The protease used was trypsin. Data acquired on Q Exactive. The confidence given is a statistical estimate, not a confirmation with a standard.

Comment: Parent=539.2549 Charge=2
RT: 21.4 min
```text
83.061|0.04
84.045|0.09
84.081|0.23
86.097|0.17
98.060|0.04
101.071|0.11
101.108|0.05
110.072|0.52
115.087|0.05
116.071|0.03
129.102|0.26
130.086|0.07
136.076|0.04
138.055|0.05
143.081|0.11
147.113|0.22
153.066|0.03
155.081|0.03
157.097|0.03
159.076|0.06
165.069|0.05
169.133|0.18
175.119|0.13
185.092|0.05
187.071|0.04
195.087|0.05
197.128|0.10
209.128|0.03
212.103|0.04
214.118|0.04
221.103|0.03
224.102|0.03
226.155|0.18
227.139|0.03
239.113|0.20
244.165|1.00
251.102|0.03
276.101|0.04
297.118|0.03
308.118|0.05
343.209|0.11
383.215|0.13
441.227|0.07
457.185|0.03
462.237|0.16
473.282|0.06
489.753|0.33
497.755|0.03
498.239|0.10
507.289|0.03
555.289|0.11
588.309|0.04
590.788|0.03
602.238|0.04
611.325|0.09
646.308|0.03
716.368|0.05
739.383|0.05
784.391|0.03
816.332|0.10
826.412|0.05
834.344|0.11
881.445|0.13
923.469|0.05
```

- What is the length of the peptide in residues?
  9 residues.

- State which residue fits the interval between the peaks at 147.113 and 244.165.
  Observed 97.052, residue mass 97.053, matched to proline (P).

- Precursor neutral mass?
  1076.495 Da, from (m/z − 1.00728) × 2.

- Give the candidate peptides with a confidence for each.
  HTMSYVDPK
Confidence: secure

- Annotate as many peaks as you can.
  84.081  imm(K-NH3)
101.108  imm(K)
110.072  imm(H)
129.102  y1-H2O
130.086  y1-NH3
136.076  imm(Y)
147.113  y1
221.103  b2-H2O
226.155  y2-H2O
227.139  y2-NH3
239.113  b2
244.165  y2
457.185  b4
602.238  b5-H2O
816.332  b7-H2O
834.344  b7